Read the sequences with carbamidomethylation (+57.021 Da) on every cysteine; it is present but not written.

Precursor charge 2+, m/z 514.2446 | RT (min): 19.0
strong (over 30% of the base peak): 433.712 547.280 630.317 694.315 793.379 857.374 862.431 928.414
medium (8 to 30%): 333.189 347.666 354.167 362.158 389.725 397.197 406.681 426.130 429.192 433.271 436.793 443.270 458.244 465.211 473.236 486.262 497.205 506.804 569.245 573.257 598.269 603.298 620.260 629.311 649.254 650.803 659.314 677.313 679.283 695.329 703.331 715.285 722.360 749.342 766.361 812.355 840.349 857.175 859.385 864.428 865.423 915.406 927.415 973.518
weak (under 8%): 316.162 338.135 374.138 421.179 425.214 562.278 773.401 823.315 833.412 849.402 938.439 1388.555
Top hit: VAYM(+15.99)DVSAR - 99%
Calculated mass: 1026.4804 Da
Bonds covered: 5 of 8
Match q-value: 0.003
Observed mass: 1026.475 Da
Order taken from the database: D5-V6, S7-R9
Fragment matches: 333.189 y3, 547.280 y5, 694.315 y6, 857.374 y7, 429.192 y7 2+, 928.414 y8, 630.317 y6-CH4SO, 793.379 y7-CH4SO, 840.349 y7-NH3, 316.162 b3-H2O, 426.130 int YM(+15.99)D

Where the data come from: Protein cleavage by trypsin. What were the spectra measured on? timsTOF Pro.